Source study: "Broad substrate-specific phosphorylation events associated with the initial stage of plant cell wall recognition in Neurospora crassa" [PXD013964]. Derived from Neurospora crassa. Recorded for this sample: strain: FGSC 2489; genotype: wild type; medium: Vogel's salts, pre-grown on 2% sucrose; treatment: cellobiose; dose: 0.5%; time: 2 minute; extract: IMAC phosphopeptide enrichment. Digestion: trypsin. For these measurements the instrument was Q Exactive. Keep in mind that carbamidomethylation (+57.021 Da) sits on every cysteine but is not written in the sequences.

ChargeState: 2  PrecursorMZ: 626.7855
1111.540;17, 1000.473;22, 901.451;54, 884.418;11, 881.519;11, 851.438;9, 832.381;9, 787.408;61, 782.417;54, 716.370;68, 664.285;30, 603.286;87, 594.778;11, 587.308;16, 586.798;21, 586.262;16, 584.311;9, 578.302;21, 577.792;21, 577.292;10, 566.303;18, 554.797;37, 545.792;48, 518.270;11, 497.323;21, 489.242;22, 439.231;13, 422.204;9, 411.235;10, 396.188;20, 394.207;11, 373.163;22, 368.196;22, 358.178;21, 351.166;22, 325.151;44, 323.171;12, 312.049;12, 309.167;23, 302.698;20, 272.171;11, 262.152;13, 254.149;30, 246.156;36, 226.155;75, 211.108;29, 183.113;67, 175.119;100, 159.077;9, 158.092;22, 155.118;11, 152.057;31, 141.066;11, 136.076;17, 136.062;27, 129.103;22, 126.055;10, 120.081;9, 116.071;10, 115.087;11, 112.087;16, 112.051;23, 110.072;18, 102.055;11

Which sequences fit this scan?
AS(+79.97)LNALNNEAR (very strong, 99%)

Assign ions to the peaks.
- E immonium, 102.06
- R-NH3 immonium, 112.09
- b2-H3PO4+, 141.07
- y1-NH3+, 158.09
- y1+, 175.12
- y2+, 246.16
- b3-H3PO4+, 254.15
- b4-H3PO4+, 368.20
- y7++, 394.21
- b5-H3PO4+, 439.23
- y4+, 489.24
- y5-NH3+, 586.26
- y5+, 603.29
- y6+, 716.37
- y7+, 787.41
- y8-NH3+, 884.42
- y8+, 901.45

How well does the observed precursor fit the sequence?
The mass error is -3.5 ppm, as the calculated m/z is 626.7877.

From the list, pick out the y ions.
y1, y2, y4, y5, y6, y7 and y8.